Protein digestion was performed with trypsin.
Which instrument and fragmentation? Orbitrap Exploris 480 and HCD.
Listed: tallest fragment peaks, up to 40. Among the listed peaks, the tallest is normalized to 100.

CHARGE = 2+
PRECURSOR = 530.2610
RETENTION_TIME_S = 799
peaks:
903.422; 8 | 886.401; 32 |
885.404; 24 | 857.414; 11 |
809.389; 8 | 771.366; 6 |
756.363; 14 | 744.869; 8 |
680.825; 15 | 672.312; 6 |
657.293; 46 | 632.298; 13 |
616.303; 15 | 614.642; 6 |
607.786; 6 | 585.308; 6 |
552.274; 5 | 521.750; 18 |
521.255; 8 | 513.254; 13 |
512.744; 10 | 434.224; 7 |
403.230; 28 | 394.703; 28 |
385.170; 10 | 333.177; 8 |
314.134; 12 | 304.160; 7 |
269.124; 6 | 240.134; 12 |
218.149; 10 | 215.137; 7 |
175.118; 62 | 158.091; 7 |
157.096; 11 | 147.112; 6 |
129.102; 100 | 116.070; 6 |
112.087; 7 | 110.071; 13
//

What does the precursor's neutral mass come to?
M = (m/z − 1.00728) × 2 = 1058.507 Da.

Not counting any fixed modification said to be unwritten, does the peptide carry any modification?
No.

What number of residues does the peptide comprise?
The peptide has 9 residues.

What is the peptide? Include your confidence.
GVDRNDVER
Confidence in the match: almost certain

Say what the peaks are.
175.118 is y(1), 304.160 is y(2), 403.230 is y(3), 632.298 is y(5), 394.703 is y(6)(2+), 903.422 is y(7), 157.096 is b(2), 657.293 is b(6), 756.363 is b(7), 885.404 is b(8), 158.091 is y(1)-NH3, 771.366 is y(6)-NH3, 886.401 is y(7)-NH3, 129.102 is a(2), 857.414 is a(8), 521.255 is prec-H2O(2+), 521.750 is prec-NH3(2+), 112.087 is R-NH3 immonium

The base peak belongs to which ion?
The ion a(2) gives the peak at m/z 129.102; it corresponds to the first 2 residues (GV), charge 1+, minus CO.

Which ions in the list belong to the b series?
b2, b6, b7 and b8.

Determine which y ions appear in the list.
y1, y2, y3, y5, y6 and y7.